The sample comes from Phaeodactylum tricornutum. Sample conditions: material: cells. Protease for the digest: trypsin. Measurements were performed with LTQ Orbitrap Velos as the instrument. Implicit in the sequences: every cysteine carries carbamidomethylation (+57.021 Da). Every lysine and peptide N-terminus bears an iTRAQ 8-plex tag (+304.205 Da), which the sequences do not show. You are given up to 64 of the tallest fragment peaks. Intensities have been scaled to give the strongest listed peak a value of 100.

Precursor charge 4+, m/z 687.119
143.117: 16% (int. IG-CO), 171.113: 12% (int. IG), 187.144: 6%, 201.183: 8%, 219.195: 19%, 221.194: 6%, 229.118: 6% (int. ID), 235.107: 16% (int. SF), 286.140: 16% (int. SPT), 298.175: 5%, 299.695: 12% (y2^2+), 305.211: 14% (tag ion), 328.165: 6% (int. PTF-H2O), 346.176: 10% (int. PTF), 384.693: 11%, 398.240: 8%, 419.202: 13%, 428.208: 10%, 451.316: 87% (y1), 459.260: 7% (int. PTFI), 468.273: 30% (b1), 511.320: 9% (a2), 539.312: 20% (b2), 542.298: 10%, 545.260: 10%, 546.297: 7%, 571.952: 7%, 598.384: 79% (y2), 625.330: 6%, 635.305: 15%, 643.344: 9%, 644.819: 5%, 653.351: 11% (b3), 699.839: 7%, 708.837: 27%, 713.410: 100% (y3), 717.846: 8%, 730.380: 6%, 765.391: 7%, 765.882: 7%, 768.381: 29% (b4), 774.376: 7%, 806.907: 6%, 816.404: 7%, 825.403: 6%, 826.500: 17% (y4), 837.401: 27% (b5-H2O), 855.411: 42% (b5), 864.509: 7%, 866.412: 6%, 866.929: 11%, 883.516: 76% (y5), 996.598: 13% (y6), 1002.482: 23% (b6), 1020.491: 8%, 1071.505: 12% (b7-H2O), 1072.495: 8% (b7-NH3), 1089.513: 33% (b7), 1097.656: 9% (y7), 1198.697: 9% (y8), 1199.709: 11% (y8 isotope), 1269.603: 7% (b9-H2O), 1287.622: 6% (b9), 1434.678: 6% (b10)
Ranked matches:
* YANDSFSPTFITTIGIDFK [99%]
Modifications: only the fixed ones
Intensity explained: 74%
Cleavages seen: 17 of 18
Protein match: Ras-related protein Rab-1 (PTTT1_LOCUS31485, A0A8J9SAD2)
Residues: 33-51
Measured neutral mass: 2744.447 Da
Order not fixed by the main ion series: P8-T9